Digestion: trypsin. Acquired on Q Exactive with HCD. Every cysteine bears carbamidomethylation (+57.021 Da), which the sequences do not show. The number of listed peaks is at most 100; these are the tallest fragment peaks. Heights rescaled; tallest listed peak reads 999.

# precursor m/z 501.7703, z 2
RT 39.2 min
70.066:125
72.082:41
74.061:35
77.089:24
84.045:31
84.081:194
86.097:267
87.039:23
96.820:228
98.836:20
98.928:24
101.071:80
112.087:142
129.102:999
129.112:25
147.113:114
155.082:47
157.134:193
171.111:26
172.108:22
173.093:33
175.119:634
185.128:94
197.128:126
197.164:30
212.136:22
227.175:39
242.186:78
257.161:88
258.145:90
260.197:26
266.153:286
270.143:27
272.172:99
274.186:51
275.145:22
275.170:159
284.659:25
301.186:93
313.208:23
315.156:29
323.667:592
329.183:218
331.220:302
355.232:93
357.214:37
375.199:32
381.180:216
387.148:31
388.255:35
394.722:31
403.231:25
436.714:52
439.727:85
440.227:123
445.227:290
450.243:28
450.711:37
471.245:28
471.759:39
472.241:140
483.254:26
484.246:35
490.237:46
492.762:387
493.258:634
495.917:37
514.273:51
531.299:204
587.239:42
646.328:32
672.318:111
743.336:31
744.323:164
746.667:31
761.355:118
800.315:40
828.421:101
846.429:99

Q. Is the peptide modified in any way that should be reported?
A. None to report.

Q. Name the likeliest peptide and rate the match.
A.
#1 LKDDAERR, 99%

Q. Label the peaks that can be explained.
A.
mz,ion
175.119,y1 +R
331.220,y2 +R
531.299,y4 +AE
266.153,y4^2
646.328,y5 +D
323.667,y5^2
761.355,y6 +D
381.180,y6^2
445.227,y7^2 +K
242.186,b2 +LK
357.214,b3 +D
472.241,b4 +D
672.318,b6 +AE
828.421,b7 +R
313.208,y2-H2O
514.273,y4-NH3
315.156,y5-NH3^2
743.336,y6-H2O
744.323,y6-NH3
436.714,y7-NH3^2
492.762,precursor-H2O^2
493.258,precursor-NH3^2
84.045,imm. E-H2O
84.081,imm. K-NH3
86.097,imm. L/I
112.087,imm. R-NH3
129.112,imm. R

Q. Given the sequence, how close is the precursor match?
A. Theoretical m/z = 501.7700, thus error = +0.6 ppm.